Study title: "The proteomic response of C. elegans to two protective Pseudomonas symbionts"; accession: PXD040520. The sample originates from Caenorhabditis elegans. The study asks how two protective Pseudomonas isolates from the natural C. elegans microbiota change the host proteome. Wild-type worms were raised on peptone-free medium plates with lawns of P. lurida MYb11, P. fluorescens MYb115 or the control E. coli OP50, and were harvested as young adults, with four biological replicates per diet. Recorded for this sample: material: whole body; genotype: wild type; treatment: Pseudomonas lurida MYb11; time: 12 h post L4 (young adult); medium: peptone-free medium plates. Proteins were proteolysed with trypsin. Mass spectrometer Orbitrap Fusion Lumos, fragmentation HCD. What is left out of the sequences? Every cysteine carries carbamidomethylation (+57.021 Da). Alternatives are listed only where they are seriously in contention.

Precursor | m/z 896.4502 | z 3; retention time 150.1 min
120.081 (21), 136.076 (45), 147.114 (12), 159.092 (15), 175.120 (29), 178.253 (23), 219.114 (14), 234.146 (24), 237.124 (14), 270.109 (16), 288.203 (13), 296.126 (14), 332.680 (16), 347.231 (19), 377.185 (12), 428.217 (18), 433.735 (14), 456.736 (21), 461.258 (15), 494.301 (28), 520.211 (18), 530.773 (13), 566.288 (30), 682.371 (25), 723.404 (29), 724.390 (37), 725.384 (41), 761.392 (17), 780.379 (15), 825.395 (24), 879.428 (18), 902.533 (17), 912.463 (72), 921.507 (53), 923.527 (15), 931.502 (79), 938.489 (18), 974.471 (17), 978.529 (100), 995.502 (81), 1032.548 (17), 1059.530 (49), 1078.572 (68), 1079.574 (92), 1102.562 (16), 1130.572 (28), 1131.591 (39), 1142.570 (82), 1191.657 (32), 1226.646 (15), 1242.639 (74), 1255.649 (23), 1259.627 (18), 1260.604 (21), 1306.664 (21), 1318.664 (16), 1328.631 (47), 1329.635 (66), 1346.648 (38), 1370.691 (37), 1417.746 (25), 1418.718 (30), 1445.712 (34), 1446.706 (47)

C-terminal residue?
It is lysine (K).

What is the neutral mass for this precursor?
Evaluating 3 × (m/z − 1.00728) gives 2686.329 Da.

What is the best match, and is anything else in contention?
{"ERLPWTEFAESVYTGPTTQFLSK": 0.99}

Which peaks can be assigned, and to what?
ion	m/z
imm(F)	120.081
imm(Y)	136.076
y1	147.114
imm(W)	159.092
int(FA)	219.114
y2	234.146
b5-H2O²⁺	332.680
y3	347.231
int(TQF)	377.185
int(PTTQ)	428.217
b7²⁺	456.736
y8²⁺	461.258
y4	494.301
b5	682.371
y6	723.404
b7	912.463
y8	921.507
b17-NH3²⁺	974.471
y9	978.529
b8	1059.530
y10	1079.574
b9	1130.572
y11	1242.639
b11-H2O	1328.631
b11-H2O M+1	1329.635
b11	1346.648
b12	1445.712
b12 M+1	1446.706

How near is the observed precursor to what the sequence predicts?
That is an error of +0.3 ppm, since the calculated m/z is 896.4499.

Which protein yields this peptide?
Beta-ureidopropionase (upb-1, Q19437), residues 133 to 155.